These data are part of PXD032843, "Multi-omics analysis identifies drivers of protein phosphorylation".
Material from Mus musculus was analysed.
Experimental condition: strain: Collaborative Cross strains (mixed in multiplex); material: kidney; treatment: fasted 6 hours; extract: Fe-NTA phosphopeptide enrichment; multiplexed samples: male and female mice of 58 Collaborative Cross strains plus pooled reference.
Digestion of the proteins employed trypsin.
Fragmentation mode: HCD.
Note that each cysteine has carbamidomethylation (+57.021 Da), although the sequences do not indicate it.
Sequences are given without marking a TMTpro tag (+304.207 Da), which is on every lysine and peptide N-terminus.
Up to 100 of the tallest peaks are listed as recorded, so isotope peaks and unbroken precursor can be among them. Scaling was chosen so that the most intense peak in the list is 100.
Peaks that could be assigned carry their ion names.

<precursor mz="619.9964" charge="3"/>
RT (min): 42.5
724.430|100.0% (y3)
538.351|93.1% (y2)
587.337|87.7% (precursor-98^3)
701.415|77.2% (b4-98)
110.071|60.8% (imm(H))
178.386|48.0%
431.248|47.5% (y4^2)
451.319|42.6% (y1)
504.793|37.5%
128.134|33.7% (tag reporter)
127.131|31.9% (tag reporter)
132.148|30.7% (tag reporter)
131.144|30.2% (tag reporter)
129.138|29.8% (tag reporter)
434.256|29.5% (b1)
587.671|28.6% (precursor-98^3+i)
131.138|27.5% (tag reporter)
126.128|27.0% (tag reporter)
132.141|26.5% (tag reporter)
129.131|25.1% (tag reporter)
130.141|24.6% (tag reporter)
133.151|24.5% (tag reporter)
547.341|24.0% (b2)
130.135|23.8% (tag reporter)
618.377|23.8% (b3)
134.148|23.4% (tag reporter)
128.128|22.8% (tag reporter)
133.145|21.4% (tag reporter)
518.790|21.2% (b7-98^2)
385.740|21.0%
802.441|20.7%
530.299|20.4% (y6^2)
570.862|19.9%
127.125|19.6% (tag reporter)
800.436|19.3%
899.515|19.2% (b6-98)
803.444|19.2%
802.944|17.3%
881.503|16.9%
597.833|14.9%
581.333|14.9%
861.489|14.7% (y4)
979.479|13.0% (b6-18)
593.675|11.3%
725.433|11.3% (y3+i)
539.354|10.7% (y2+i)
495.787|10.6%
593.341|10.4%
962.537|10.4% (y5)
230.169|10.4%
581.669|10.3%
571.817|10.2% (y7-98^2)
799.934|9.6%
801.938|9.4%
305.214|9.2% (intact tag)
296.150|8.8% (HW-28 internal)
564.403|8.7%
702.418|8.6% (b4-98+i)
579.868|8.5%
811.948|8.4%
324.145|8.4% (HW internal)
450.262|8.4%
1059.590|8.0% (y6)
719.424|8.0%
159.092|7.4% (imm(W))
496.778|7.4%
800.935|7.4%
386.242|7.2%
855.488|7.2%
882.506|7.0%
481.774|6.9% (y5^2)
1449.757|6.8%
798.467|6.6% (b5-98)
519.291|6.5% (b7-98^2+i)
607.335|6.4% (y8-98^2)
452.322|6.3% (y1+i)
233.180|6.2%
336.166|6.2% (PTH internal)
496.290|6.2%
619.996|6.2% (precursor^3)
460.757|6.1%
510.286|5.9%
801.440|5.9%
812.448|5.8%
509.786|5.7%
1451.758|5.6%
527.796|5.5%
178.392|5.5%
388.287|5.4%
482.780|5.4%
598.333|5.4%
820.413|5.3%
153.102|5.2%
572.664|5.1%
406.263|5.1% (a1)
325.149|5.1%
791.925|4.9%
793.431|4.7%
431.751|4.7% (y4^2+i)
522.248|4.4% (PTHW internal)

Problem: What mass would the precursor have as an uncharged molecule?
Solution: 1856.967 Da, i.e. (m/z − 1.00728) × 3.

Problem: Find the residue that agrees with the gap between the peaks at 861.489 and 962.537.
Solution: The separation is 101.048, consistent with threonine (T) at residue mass 101.048.

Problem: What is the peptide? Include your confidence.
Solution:
1) EIAT(ph)PTHWSK 99%

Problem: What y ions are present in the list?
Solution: y1, y2, y3, y4, y5 and y6.

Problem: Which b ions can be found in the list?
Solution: b1, b2 and b3.

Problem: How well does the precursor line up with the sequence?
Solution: A theoretical m/z of 619.9967 puts the error at -0.5 ppm.

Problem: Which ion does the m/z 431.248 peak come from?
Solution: Ion: y4^2. m/z: 431.248. Corresponds to the last 4 residues (HWSK), charge 2+.